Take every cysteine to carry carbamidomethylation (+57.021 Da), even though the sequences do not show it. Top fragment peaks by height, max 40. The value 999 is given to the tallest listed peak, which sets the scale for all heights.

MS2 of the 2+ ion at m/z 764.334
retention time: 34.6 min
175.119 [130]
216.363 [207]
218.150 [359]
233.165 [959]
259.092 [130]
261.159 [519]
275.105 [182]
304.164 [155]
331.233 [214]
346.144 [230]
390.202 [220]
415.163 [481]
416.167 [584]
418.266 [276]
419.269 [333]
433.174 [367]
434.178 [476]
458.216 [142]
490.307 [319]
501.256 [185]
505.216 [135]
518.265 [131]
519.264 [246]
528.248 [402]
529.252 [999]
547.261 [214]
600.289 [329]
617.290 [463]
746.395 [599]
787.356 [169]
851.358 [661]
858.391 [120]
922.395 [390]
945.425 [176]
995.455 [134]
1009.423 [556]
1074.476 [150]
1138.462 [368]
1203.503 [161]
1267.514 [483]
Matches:
* FLEESASM[Oxidation]SPEER: confident
Monoisotopic mass: 1526.6559 Da
Taxon: Bos taurus
Observed mass: 1526.653 Da
Order not fixed by the main ion series: F1-L2, S7-M8, S9-E11
Marked peaks:
y1	175.12
a2	233.17
b2	261.16
y2	304.16
b3	390.20
y9^2	505.22
y5	617.29
y7-CH4SO	787.36
y7	851.36
y8-CH4SO	858.39
y8	922.40
y9-CH4SO	945.43
y9	1009.42
y10-CH4SO	1074.48
y10	1138.46
y11	1267.51

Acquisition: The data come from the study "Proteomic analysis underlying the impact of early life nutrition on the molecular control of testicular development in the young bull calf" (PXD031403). The sample under study is from Bos taurus. The sample: material: testes parenchyma. The digest was prepared with trypsin. For these measurements the instrument was Q Exactive and fragmentation was done by HCD.